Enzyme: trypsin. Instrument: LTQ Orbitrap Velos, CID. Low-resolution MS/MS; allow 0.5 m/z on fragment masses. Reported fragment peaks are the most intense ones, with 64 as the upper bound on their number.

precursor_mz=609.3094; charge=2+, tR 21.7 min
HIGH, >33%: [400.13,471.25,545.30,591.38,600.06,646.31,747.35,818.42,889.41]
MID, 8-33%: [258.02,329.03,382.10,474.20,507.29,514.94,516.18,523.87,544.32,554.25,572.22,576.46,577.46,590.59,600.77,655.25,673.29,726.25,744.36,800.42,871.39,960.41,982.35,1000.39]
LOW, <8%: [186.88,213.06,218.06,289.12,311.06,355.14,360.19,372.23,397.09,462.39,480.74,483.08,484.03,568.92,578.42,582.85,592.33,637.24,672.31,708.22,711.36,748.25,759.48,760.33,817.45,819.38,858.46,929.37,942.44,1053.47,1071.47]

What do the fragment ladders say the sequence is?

The precursor sits at m/z 609.3094 with charge 2+, so the neutral mass is 1216.604 Da.

y series, C-terminal end first, starting from the mass of water plus a proton (19.018):
y2 218.06: +199.04 = a gap consistent with A + K/Q
y3 289.12: +71.06 = A
y4 360.19: +71.07 = A
y5 474.20: +114.01 = N
y6 545.30: +71.10 = A
y7 646.31: +101.01 = T
y8 747.35: +101.04 = T
y9 818.42: +71.07 = A
y10 889.41: +70.99 = A
y11 960.41: +71.00 = A
Remainder from the last y ion to MH+: 257.20 = a gap consistent with A + W, or E + K/Q, or R + T

Take a proton (1.007) as the start and read the b series from the N-terminus:
b 186.88: +185.87 = a gap consistent with W, or A + D, or E + G, or S + V
b 258.02: +71.14 = A
b 329.03: +71.01 = A
b 400.13: +71.10 = A
b 471.25: +71.12 = A
b 572.22: +100.97 = T
b 673.29: +101.07 = T
b 744.36: +71.07 = A
b 858.46: +114.10 = N
b 929.37: +70.91 = A
b 1000.39: +71.02 = A
b 1071.47: +71.08 = A
MH+ minus water minus the last b ion: 128.13 = K/Q

Sequence with mass gaps: [185.87]AAAATTANAAA(K/Q).

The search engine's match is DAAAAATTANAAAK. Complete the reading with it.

185.87 Da is DA, whose residues add up to 186.064.
Total: 1216.605 Da calculated, 1216.604 Da from the precursor.

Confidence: almost certain
Peaks accounted for: 186.88: b2; 218.06: y2; 258.02: b3; 289.12: y3; 311.06: b4-H2O; 329.03: b4; 360.19: y4; 372.23: a5; 382.10: b5-H2O; 400.13: b5; 471.25: b6; 474.20: y5; 480.74: y11^2; 507.29: y12-H2O^2; 516.18: y12^2; 545.30: y6; 554.25: b7-H2O; 572.22: b7; 600.06: p-H2O^2; 646.31: y7; 655.25: b8-H2O; 673.29: b8; 726.25: b9-H2O; 744.36: b9; 747.35: y8; 748.25: y8 isotope; 800.42: y9-H2O; 818.42: y9; 819.38: y9 isotope; 858.46: b10; 871.39: y10-H2O; 889.41: y10; 929.37: b11; 942.44: y11-H2O; 960.41: y11; 982.35: b12-H2O; 1000.39: b12; 1053.47: b13-H2O; 1071.47: b13